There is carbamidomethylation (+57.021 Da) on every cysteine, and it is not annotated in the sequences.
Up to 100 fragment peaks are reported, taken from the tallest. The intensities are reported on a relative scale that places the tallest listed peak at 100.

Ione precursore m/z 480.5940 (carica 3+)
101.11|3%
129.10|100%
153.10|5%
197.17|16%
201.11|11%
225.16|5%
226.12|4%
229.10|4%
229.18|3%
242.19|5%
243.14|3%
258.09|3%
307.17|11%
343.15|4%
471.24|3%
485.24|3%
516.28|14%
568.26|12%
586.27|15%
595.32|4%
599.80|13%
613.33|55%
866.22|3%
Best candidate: KIPMNKDPPTGNK (fairly confident, 90%)
PTMs: none
Calculated mass: 1438.7602 Da
Mass error: -0.0 ppm
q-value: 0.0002
Source protein: Kinesin-like protein unc-104 (unc-104, P23678)
Residues: 1365-1377
Organism: Caenorhabditis elegans
Neutral mass: 1438.760 Da
Fragment annotation: 101.11: a1, 129.10: y1-H2O, 225.16: b2-NH3, 242.19: b2, 243.14: y2-H2O, 307.17: y6++, 343.15: internal PMN, 471.24: internal PMNK, 516.28: y5, 586.27: internal PMNKD, 595.32: y6-H2O, 599.80: y11++, 613.33: y6

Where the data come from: Species sampled: Caenorhabditis elegans. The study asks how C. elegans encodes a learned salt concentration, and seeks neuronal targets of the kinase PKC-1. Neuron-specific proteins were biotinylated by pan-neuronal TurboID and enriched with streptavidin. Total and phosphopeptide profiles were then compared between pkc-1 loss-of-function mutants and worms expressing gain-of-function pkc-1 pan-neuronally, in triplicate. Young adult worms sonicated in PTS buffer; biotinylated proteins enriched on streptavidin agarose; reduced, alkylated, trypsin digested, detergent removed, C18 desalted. The proteins were cleaved with trypsin. Spectra were recorded on Q Exactive HF using HCD fragmentation.